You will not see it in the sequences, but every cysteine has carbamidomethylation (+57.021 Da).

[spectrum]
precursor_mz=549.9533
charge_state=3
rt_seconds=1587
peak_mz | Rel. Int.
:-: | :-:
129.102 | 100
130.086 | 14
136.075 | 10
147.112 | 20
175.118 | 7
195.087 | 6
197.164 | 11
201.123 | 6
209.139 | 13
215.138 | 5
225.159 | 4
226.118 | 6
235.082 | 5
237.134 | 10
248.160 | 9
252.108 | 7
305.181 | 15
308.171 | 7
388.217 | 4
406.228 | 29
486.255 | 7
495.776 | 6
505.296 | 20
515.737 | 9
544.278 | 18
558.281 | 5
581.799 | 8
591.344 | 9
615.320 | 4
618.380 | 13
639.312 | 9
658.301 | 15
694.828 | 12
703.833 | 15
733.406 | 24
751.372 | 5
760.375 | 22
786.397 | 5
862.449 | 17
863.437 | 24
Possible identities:
  KLEDGDKEDIVTGTK - 0.99
PTMs: none | Monoisotopic mass: 1646.8363 Da | Precursor error: +1.1 ppm | Explained intensity: 76% | Cleavages seen: 13 of 14 | Taxon: Sparus aurata | Neutral mass: 1646.838 Da | Order not fixed by the main ion series: G5-D6
Peak assignments:
129.102 y1-H2O
130.086 y1-NH3
147.112 y1
201.123 int(VT)
225.159 b2-NH3
248.160 y2
305.181 y3
388.217 y4-H2O
406.228 y4
486.255 b4
495.776 y9++
505.296 y5
515.737 b9++
544.278 parent-NH3+++
581.799 y11++
618.380 y6
639.312 y12++
658.301 b6
694.828 y13-H2O++
703.833 y13++
733.406 y7
751.372 b14++
760.375 y14++
786.397 b7
862.449 y8

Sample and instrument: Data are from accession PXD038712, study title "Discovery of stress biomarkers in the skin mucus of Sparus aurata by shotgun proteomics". Species sampled: Sparus aurata. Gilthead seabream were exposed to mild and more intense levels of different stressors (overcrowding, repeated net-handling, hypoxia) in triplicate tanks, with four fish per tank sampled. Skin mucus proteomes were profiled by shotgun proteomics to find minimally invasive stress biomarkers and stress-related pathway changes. Sample conditions: material: skin mucus; treatment: hypoxia. Protease used: trypsin. The peptides were measured on Q Exactive.